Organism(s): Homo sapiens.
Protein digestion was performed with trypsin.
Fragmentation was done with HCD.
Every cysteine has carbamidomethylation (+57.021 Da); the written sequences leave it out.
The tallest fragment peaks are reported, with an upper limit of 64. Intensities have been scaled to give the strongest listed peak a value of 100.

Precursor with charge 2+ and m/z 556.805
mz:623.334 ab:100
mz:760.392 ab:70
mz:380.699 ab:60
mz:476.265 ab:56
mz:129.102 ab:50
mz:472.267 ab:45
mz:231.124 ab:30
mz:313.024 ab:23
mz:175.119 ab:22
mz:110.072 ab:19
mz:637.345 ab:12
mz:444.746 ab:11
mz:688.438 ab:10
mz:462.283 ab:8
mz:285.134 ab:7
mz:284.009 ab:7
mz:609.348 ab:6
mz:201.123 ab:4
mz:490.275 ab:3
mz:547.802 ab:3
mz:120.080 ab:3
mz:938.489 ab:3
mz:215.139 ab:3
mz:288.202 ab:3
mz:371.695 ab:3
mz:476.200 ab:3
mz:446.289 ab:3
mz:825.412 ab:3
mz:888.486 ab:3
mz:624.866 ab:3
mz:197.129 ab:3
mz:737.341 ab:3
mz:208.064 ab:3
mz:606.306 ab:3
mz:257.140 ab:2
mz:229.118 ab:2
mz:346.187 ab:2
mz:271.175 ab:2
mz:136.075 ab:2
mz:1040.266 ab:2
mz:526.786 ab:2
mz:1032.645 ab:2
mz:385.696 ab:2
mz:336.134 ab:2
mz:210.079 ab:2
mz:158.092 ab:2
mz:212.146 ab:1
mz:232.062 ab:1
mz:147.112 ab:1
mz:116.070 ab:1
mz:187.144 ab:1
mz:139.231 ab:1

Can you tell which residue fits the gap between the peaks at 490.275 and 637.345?
Gap of 147.070 observed, consistent with residue mass 147.068 for phenylalanine (F).

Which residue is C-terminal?
R = arginine.

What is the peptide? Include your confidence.
1. [Gln->pyro-Glu]-QIKHFGMLR - almost certain

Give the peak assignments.
110.072 imm. H; 120.080 imm. F; 158.092 y1-NH3; 175.119 y1; 197.129 a2; 257.140 internal HF-CO; 271.175 y2-NH3; 285.134 internal HF; 288.202 y2; 336.134 internal FGM; 380.699 y6 2+; 444.746 y7 2+; 462.283 a4; 472.267 b4-H2O; 476.265 y4; 490.275 b4; 547.802 prec-H2O 2+; 606.306 y5-NH3; 609.348 a5; 623.334 y5; 637.345 b5; 760.392 y6; 825.412 b7; 888.486 y7; 938.489 b8

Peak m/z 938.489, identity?
The peak at m/z 938.489 is b8: the first 8 residues (QIKHFGML), charge 1+.

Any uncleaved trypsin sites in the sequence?
n = 1; after K3.